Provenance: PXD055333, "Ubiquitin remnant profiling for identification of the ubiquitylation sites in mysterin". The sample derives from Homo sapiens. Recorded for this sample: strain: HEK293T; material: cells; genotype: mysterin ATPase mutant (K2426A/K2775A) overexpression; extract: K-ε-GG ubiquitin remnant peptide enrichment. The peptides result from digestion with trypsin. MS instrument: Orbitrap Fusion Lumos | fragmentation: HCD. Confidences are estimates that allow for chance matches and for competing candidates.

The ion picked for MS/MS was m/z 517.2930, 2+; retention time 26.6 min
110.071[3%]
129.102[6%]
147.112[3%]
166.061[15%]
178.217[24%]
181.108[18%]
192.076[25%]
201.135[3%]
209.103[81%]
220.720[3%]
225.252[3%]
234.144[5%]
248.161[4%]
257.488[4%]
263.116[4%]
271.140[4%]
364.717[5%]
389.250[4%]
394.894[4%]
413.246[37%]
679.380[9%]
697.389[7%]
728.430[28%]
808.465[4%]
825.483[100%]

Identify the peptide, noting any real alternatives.
AHPPELK(gg)K
Confidence: 0.95

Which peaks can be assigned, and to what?
147.112 y1, 389.250 y2, 728.430 y5, 364.717 y5 2+, 825.483 y6, 413.246 y6 2+, 209.103 b2, 129.102 y1-H2O, 808.465 y6-NH3, 181.108 a2, 679.380 int. PPELK(gg), 110.071 immonium H

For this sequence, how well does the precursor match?
Calc. m/z 517.2931, error -0.2 ppm.